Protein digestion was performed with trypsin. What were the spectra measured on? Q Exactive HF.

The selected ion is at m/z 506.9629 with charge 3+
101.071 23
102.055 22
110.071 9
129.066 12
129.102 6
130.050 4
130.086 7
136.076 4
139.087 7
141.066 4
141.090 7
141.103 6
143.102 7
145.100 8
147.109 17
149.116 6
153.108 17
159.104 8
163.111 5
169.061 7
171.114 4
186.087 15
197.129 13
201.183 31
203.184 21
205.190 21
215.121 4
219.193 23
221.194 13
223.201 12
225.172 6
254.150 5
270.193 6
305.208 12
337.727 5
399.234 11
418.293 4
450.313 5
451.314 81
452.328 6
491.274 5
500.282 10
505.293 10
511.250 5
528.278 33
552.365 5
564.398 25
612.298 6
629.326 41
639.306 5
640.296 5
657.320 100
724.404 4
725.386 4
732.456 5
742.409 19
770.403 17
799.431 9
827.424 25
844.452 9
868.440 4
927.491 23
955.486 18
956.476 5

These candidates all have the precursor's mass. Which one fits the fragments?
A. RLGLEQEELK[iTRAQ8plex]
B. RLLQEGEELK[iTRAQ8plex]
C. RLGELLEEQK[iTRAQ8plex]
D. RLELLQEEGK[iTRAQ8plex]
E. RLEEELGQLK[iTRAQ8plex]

Answer: E
Tally of matched b and y ions: 4 for A, 4 for B, 2 for C, 3 for D and 9 for E.

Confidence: 0.99
Fragment annotation:
mz,ion
101.07,imm. Q
102.06,imm. E
270.19,b2
399.23,b3
451.31,y1
500.28,a4
511.25,b4-NH3
528.28,b4
564.40,y2
629.33,a5
639.31,b5-H2O
640.30,b5-NH3
657.32,b5
732.46,y4-NH3
742.41,a6
770.40,b6
799.43,a7
827.42,b7
927.49,a8
955.49,b8